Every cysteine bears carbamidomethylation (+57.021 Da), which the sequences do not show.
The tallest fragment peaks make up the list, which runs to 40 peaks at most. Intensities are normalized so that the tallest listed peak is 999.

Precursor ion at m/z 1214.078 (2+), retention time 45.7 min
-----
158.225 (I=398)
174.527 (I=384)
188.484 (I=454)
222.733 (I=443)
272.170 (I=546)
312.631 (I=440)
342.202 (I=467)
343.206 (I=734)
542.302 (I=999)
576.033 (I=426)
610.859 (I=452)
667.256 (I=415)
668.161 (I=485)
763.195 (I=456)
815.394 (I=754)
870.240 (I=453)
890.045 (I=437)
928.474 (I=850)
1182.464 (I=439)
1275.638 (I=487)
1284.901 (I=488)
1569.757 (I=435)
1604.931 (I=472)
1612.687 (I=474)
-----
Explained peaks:
ion	m/z
y6	542.30
y10	928.47
y9	815.39
y3	343.21
y2	272.17
b3	342.20
y16	1569.76
Peptide call: DLLIDCQGNWGNILTGDGAAAPR (prob. 90%)
PTMs: only the fixed ones
Elemental formula: C103H163N31O35S
Calculated mass: 2426.1649 Da
Explained intensity: 39%
Bond coverage: 7 of 22
Source protein: DNA topoisomerase (ATP-hydrolyzing) (Fjoh_2475, A5FH14)
Location: 141-163
Residues the ladder does not order: D1-L3, I4-Q7, G8-I13, T15-D17, G18-A20, P22-R23

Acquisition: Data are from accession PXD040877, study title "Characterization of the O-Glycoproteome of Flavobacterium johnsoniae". In terms of species, the sample is from Flavobacterium johnsoniae UW101. Recorded for this sample: strain: UW101; material: soluble fraction; extract: SDS-PAGE gel bands, trypsin digest. Protease: trypsin. Mass spectrometer: Orbitrap Fusion Lumos.